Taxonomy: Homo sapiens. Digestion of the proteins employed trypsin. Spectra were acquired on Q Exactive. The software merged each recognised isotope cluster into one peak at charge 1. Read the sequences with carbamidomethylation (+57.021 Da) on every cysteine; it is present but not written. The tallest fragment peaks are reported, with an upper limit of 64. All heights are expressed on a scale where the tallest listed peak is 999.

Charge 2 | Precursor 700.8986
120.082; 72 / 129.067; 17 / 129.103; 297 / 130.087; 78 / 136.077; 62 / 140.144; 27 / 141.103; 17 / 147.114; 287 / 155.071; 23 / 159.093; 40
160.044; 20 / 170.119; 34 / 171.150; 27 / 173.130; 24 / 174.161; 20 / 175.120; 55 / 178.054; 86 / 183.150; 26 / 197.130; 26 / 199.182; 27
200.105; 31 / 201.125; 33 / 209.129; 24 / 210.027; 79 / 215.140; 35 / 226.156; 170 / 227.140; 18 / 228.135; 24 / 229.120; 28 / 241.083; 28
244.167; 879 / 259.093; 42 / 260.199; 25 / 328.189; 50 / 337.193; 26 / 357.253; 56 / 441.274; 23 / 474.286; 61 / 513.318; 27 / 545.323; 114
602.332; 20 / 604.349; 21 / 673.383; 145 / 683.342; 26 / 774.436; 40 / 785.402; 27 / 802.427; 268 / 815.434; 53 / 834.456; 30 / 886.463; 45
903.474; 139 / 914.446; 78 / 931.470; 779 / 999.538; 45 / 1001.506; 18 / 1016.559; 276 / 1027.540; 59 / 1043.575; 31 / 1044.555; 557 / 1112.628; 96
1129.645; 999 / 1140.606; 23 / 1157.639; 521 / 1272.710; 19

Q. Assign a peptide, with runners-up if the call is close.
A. RGFLAQEELLPK
Match confidence: 99%

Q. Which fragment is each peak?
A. [(147.11, "y1"), (244.17, "y2"), (357.25, "y3"), (474.29, "b4"), (545.32, "b5"), (673.38, "b6"), (337.19, "b6 2+"), (802.43, "b7"), (931.47, "b8"), (1044.56, "b9"), (1157.64, "b10"), (129.10, "y1-H2O"), (130.09, "y1-NH3"), (226.16, "y2-H2O"), (227.14, "y2-NH3"), (328.19, "b6-H2O 2+"), (785.40, "b7-NH3"), (914.45, "b8-NH3"), (1140.61, "b10-NH3"), (774.44, "a7"), (903.47, "a8"), (1016.56, "a9"), (1129.65, "a10"), (200.11, "internal-AQ"), (241.08, "internal-EE-H2O"), (259.09, "internal-EE"), (120.08, "imm. F")]

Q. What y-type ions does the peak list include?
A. y1, y2 and y3.

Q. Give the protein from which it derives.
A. Merlin (NF2, P35240), residues 160 to 171.

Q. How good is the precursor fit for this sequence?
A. +0.2 ppm, based on a calculated m/z of 700.8985.